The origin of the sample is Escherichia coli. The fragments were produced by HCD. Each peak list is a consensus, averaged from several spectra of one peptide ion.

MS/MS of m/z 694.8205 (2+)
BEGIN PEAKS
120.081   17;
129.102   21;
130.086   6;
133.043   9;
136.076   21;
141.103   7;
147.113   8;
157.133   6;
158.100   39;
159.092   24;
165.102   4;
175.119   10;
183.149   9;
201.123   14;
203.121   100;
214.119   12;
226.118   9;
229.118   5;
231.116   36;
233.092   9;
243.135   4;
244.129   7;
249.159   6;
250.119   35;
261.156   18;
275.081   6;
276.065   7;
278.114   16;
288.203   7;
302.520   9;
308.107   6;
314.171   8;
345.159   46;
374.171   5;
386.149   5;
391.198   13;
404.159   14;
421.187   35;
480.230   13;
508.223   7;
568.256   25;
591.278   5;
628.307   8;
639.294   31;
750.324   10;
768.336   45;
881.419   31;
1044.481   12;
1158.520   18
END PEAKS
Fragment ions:
* 147.113 = y1 +K
* 261.156 = y2 +N
* 421.187 = y3 +C[+57.0215]
* 568.256 = y4 +F
* 639.294 = y5 +A
* 768.336 = y6 +E
* 881.419 = y7 +I
* 1044.481 = y8 +Y
* 1158.520 = y9 +N
* 231.116 = b2 +MV
* 345.159 = b3 +N
* 508.223 = b4 +Y
* 129.102 = y1-H2O
* 130.086 = y1-NH3
* 244.129 = y2-NH3
* 404.159 = y3-NH3
* 203.121 = a2
* 480.230 = a4
* 214.119 = internal VN
* 243.135 = internal IE
* 250.119 = internal NY-CO
* 275.081 = internal C[+57.0215]N
* 278.114 = internal NY
* 308.107 = internal FC[+57.0215]
* 314.171 = internal IEA
* 391.198 = internal NYI
* 120.081 = imm. F
* 133.043 = imm. C(cam)
* 136.076 = imm. Y
Candidate peptides:
  MVNYIEAFC[+57.0215]NK | 99%
PTMs: carbamidomethylation on C9
Elemental formula: C61H93N15O18S2
Order not shown by the fragments: M1-V2